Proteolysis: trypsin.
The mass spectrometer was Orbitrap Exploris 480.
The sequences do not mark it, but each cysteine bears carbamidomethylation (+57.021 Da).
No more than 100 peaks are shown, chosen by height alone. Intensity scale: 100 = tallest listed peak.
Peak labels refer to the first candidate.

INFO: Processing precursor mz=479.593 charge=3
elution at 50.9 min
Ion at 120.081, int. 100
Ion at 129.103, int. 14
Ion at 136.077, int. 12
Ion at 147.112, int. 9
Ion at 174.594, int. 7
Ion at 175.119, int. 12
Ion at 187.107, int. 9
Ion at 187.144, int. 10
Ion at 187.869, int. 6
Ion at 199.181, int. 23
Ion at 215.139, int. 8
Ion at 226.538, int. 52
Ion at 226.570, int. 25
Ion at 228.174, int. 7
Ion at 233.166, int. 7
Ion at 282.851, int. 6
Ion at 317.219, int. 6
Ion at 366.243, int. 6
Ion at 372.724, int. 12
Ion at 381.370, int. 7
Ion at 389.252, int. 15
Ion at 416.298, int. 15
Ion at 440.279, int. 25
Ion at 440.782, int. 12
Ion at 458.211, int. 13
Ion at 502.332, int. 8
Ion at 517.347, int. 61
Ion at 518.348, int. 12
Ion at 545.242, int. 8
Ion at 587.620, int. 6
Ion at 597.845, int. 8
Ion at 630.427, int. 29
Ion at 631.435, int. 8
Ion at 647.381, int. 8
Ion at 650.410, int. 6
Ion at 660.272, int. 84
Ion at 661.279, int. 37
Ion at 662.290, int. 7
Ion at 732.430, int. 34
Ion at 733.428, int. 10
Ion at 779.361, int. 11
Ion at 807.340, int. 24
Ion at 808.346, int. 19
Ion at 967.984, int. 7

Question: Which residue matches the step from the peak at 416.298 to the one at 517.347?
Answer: A gap of 101.049 fits threonine (T), residue mass 101.048.

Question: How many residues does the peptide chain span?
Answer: Residue count: 11.

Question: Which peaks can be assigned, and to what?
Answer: 120.081: immonium F, 660.272: b_5, 517.347: y_4, 661.279: b_5 13C, 630.427: y_5, 807.340: b_6, 808.346: b_6 13C, 416.298: y_3, 389.252: y_6^2+, 129.103: y_1-18, 458.211: b_3, 518.348: y_4 13C, 187.144: int. LT-28, 147.112: y_1, 545.242: b_4, 631.435: y_5 13C, 215.139: int. LT

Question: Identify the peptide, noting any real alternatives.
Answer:
* RWDSDFLTLRK, secure, 99%

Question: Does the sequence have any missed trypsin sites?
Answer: 2 left uncut: after R1 and R10.

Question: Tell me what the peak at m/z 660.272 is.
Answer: Peak m/z 660.272 -> b_5: the first 5 residues (RWDSD), charge 1+.

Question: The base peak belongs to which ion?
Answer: The identity of the m/z 120.081 peak is immonium F: the immonium ion of phenylalanine.

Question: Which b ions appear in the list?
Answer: b3, b4, b5 and b6.